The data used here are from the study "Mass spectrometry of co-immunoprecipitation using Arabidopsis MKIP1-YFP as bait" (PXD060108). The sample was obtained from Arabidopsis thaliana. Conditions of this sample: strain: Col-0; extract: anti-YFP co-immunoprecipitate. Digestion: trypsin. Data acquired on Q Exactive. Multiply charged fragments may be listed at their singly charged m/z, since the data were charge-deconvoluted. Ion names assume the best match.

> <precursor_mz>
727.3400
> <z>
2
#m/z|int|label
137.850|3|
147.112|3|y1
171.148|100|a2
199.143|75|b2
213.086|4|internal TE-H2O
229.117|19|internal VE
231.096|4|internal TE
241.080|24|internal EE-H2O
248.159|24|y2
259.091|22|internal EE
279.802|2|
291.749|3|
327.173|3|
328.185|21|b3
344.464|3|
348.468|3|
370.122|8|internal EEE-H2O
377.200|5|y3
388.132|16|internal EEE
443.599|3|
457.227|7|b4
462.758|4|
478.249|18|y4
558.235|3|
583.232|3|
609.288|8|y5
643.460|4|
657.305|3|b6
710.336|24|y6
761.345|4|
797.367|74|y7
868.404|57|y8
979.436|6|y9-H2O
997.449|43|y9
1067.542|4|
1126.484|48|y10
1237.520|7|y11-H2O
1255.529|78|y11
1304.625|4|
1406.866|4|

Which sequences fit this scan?
VVEEEASTMTETK
Probability: 99%
Alternative assignments: none found

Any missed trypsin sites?
No site was missed.

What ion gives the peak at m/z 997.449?
m/z 997.449 is identified as y9, representing the last 9 residues (EASTMTETK), charge 1+.